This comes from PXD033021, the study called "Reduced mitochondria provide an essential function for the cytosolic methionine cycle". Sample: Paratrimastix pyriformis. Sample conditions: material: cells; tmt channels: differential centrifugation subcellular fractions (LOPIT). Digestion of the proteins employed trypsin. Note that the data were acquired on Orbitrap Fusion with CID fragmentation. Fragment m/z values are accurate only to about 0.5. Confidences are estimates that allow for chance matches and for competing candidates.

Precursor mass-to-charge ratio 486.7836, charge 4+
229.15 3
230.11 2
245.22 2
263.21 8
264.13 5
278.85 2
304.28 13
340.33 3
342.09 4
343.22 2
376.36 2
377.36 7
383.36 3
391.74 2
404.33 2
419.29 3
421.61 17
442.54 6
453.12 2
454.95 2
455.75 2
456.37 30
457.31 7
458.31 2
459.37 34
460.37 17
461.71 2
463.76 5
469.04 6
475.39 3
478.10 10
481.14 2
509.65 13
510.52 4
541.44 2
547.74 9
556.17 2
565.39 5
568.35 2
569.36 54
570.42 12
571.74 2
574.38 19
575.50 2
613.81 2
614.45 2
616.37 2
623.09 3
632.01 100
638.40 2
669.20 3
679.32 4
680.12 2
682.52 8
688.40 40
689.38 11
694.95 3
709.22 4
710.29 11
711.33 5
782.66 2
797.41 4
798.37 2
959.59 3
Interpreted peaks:
  304.28 y2 +ER
  419.29 y3 +D
  556.17 y4 +H
  669.20 y5 +L
  574.38 y9^2+
  632.01 y10^2+ +D
  421.61 y10^3+
  688.40 y11^2+ +L
  459.37 y11^3+
  456.37 b2 +(+229.16)-LL
  569.36 b3 +I
  682.52 b4 +L
  797.41 b5 +D
  638.40 b9^2+
  694.95 b10^2+ +L
  547.74 b12^3+ +HD
  541.44 a3
  509.65 y8^2+ or b11^3+
  457.31 b2 M+1
  570.42 b3 M+1
  798.37 b5 M+1
Best match: (+229.16)-LLILDEVHLLHDER, probability 0.99
Mods: a TMT 6/10/11-plex tag on the N-terminus
Molecular formula: C85[13C]4H147N22[15N]O25
Calculated monoisotopic mass: 1943.1043 Da
Intensity explained: 68%
Bond coverage: 8 of 13
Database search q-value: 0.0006
From protein: DExH-box ATP-dependent RNA helicase DExH14 (PAPYR_865, A0ABQ8UVX9)
Residues: 620-633
Protein's organism: Paratrimastix pyriformis
Precursor neutral mass: 1943.105 Da